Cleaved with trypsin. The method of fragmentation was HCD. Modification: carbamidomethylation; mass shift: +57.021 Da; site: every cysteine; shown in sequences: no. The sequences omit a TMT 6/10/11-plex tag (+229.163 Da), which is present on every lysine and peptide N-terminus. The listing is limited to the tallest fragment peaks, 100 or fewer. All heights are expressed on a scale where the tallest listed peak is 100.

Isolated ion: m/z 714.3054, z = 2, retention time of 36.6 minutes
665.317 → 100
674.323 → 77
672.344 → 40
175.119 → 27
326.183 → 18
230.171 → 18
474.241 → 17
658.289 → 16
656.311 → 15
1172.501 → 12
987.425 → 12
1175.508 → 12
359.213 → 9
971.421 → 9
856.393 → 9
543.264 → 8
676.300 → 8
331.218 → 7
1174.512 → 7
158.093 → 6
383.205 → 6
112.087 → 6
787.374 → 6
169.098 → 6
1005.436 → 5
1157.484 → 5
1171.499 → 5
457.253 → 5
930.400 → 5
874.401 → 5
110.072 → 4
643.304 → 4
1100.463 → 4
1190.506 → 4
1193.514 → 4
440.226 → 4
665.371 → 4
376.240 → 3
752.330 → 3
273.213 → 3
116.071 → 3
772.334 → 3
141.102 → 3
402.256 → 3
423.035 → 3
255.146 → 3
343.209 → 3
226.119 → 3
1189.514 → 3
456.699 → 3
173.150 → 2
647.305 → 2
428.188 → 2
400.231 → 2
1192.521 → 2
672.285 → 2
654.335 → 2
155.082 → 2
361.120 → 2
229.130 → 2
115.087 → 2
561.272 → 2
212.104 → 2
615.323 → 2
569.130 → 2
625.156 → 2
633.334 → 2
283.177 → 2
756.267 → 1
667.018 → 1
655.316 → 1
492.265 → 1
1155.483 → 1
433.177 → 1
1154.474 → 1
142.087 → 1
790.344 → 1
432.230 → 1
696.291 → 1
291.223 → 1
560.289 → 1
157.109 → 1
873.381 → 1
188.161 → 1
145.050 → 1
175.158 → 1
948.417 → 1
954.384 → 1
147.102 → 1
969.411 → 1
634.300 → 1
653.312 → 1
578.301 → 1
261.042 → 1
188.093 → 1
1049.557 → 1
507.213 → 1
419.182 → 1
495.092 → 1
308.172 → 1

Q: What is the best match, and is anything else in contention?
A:
* EDS[Phospho]DGGTGGPAR (99%)

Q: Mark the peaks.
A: 175.119 y1 | 343.209 y3 | 400.231 y4 | 457.253 y5 | 615.323 y7 | 672.344 y8 | 787.374 y9 | 359.213 b1 | 474.241 b2 | 756.267 b4 | 157.109 y1-H2O | 158.093 y1-NH3 | 229.130 y2-NH3 | 326.183 y3-NH3 | 383.205 y4-NH3 | 440.226 y5-NH3 | 654.335 y8-H2O | 655.316 y8-NH3 | 856.393 y10-H3PO4 | 971.421 y11-H3PO4 | 543.264 b3-H3PO4 | 658.289 b4-H3PO4 | 772.334 b6-H3PO4 | 873.381 b7-H3PO4 | 930.400 b8-H3PO4 | 987.425 b9-H3PO4 | 331.218 a1 | 665.317 parent-H3PO4++ | 141.102 int(PA-CO) | 155.082 int(GP) | 169.098 int(PA) | 212.104 int(GGP) | 226.119 int(GPA) | 112.087 imm R-NH3 | 230.171 intact tag

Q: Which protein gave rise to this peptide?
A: Tetratricopeptide repeat protein 9B (Ttc9b, Q9D6E4), residues 224 to 235.

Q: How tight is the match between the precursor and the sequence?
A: The calculated value is m/z 714.3037, and the resulting error is +2.4 ppm.

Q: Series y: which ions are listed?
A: y1, y3, y4, y5, y7, y8 and y9.